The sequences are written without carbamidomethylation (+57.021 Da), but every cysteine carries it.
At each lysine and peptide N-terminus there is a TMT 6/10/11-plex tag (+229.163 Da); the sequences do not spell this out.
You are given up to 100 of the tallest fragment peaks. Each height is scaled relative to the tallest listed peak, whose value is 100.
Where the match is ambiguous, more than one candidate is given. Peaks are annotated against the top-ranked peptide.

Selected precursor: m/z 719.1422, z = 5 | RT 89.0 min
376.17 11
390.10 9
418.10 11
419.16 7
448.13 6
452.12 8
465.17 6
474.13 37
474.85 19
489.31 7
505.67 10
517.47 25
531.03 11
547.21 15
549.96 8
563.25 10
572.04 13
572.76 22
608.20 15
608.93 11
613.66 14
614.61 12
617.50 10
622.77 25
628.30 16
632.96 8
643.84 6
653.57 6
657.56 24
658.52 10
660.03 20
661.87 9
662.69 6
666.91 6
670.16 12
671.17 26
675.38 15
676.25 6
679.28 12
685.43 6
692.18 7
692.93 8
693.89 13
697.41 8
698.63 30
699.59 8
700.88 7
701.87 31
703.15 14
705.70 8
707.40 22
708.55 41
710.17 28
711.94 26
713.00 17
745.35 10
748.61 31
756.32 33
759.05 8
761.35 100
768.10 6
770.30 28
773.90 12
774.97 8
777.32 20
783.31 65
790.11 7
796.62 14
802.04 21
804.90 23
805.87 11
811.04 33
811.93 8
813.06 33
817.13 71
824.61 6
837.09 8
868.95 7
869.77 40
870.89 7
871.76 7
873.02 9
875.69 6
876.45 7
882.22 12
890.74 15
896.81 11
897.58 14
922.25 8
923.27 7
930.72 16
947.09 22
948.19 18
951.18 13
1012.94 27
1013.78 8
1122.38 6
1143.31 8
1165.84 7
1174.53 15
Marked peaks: y5 661.87, y8 +PTS 947.09, y8++ 474.13, y10 +PV 1143.31, y11++ +T 622.77, y12++ +I 679.28, b5 671.17, b6 +M 802.04, b13++ 811.04, b14++ +C 890.74, b16++ or y18-H2O++ 1012.94, b19++ or y21-H2O++ 1174.53
Possible identities:
* AAADLMTYCDAHACEDPLITPVPTSENPFR (confidence 0.90)
Mods: only the fixed ones | Formula: C152[13C]4H240N39[15N]O51S3 | Theoretical neutral mass: 3590.6683 Da | Precursor mass error: +1.8 ppm | Intensity explained: 15% | Backbone bonds with an ion: 9 of 29 | Species: Mus musculus | Measured neutral mass: 3590.675 Da | Order taken from the database: A1-L5, T7-A13, E15-L18, P21-V22, P23-S25, E26-R30

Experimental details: Derived from Mus musculus. Lysates acetone precipitated, reduced, alkylated, trypsin digested, TMT labelled and mixed, high pH reversed-phase fractionated into 24 concatenated fractions; nanoLC C18 on Orbitrap Fusion Lumos in SPS-MS3 mode. The enzyme used for digestion was trypsin. The peptide ions were fragmented by CID. The fragment scans are low resolution (about ±0.5 m/z).